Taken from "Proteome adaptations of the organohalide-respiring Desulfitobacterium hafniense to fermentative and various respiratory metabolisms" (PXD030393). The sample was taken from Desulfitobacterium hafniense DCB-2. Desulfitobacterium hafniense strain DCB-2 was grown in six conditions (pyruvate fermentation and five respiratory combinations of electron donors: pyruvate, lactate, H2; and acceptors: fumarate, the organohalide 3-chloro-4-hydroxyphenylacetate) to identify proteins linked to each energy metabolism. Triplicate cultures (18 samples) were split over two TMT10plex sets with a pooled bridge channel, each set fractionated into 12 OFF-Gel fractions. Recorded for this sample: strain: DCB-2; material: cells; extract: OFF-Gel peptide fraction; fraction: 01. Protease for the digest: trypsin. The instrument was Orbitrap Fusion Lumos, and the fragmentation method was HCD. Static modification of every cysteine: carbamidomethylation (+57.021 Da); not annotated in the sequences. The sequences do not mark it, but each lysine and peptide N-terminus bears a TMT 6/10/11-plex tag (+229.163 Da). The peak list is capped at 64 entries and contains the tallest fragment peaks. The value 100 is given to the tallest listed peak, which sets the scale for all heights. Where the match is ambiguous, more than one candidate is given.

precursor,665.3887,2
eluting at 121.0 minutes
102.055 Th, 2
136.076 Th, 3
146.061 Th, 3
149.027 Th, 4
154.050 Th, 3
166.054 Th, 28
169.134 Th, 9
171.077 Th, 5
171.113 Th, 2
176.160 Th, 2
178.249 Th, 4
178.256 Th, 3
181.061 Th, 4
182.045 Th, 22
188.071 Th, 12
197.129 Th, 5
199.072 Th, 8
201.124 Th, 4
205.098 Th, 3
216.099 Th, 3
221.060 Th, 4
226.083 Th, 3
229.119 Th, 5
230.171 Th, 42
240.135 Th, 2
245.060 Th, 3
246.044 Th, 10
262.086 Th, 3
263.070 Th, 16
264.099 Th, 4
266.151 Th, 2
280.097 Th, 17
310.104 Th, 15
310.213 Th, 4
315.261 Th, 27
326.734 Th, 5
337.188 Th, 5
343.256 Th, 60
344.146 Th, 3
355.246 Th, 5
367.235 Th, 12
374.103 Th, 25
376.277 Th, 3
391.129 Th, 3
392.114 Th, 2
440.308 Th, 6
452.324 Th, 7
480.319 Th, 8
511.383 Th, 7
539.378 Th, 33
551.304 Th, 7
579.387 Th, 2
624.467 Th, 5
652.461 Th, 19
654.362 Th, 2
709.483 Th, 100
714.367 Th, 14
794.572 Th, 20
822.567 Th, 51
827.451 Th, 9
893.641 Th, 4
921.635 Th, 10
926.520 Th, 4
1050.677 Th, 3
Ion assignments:
166.05 → y1 +M[+15.9949]
280.10 → y2 +N
343.26 → b1 +I
440.31 → b2 +P
539.38 → b3 +V
652.46 → b4 +L
709.48 → b5 +G
822.57 → b6 +L
921.64 → b7 +V
1050.68 → b8 +E
216.10 → y2-CH4SO
262.09 → y2-H2O
263.07 → y2-NH3
391.13 → y3-H2O
392.11 → y3-NH3
315.26 → a1
511.38 → a3
624.47 → a4
794.57 → a6
893.64 → a7
169.13 → int PV-CO
171.11 → int LG
197.13 → int PV
201.12 → int VE-CO
229.12 → int VE
310.21 → int PVL
367.24 → int PVLG
480.32 → int PVLGL
579.39 → int PVLGLV
102.06 → Imm-E
230.17 → cleaved tag
Rank 1: IPVLGLVENM[+15.9949]
Confidence: 0.99
Modifications: oxidation on M10
Chemical formula: C57[13C]4H105N12[15N]O17S
Monoisotopic mass: 1328.7577 Da
Precursor error: +3.9 ppm
Cleavages seen: 9 of 9
Protein: Iron-sulfur cluster carrier protein (Dhaf_1985, B8FRB0)
Protein's organism: Desulfitobacterium hafniense
Precursor neutral mass: 1328.763 Da